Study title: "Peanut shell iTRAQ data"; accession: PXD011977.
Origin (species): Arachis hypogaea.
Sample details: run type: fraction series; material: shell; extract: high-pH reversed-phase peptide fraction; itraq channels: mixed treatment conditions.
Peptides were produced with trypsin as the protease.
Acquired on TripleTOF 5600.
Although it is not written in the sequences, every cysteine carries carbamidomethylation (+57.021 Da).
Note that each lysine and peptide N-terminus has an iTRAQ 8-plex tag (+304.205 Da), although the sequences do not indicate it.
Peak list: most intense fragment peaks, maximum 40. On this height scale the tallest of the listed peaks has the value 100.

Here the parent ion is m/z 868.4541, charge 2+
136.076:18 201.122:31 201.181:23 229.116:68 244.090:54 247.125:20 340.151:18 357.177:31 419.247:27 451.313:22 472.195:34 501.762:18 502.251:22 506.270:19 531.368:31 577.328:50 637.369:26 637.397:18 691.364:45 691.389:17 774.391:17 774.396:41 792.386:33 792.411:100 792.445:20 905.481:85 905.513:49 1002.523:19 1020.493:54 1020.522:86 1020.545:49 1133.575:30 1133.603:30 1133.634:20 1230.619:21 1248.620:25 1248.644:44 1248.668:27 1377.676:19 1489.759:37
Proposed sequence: NSANTIDLDQLDI (99%)
Mods: only the fixed ones; Matched intensity: 50%; Neutral mass: 1734.894 Da
Peak assignments: y2-H2O (229.116); internal DQ (244.090); y2 (247.125); internal LDQ (357.177); b3 (577.328); b4 (691.364); b5-H2O (774.396); b5 (792.411); b6 (905.513); b7-H2O (1002.523); b7 (1020.522); b8 (1133.603); y11 (1230.619); b9 (1248.644); b11 (1489.759)